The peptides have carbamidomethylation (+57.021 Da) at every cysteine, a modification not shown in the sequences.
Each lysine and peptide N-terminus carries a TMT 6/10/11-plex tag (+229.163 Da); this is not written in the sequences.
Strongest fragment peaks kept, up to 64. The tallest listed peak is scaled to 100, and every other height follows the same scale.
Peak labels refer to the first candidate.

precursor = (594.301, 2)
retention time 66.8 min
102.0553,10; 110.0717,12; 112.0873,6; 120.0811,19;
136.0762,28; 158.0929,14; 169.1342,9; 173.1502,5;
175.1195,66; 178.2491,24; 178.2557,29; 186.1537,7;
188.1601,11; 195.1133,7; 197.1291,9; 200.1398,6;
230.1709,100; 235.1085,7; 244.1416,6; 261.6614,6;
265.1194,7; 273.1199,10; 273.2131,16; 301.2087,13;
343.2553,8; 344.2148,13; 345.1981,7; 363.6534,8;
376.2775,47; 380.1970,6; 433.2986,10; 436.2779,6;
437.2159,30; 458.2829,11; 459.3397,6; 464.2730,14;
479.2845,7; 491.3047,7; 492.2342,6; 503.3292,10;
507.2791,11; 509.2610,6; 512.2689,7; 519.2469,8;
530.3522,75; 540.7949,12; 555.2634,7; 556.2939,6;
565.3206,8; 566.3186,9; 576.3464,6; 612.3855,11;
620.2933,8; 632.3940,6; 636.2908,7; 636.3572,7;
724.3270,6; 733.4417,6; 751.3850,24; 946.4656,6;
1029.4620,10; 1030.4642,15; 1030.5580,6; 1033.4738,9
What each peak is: 175.1195 (y1), 437.2159 (y3), 724.3270 (y6), 301.2087 (b1), 464.2730 (b2), 565.3206 (b3), 636.3572 (b4), 751.3850 (b5), 158.0929 (y1-NH3), 273.1199 (y2-NH3), 273.2131 (a1), 436.2779 (a2), 112.0873 (immonium R-NH3), 120.0811 (immonium F), 136.0762 (immonium Y), 230.1709 (cleaved tag)
Call: AYTADFDR
Est. probability: 0.98
Modifications: only the fixed ones
Formula: C50[13C]4H79N12[15N]O17
Source protein: Transcriptional regulator, ArsR family (Dhaf_0925, B8FYA1)
Organism: Desulfitobacterium hafniense
Specificity: one end was not made by the enzyme
Order not fixed by the main ion series: F6-D7

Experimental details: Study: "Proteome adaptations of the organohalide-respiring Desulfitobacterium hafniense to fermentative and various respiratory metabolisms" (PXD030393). The sample material stems from Desulfitobacterium hafniense DCB-2. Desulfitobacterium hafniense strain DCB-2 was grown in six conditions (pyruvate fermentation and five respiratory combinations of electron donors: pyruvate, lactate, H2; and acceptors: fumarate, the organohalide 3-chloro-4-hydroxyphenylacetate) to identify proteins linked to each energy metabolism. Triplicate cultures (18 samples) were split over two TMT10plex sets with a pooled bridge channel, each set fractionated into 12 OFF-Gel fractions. Experimental condition: strain: DCB-2; material: cells; extract: OFF-Gel peptide fraction; fraction: 01. Digested with trypsin. Peptides were fragmented with HCD and the spectra were recorded on Orbitrap Fusion Lumos.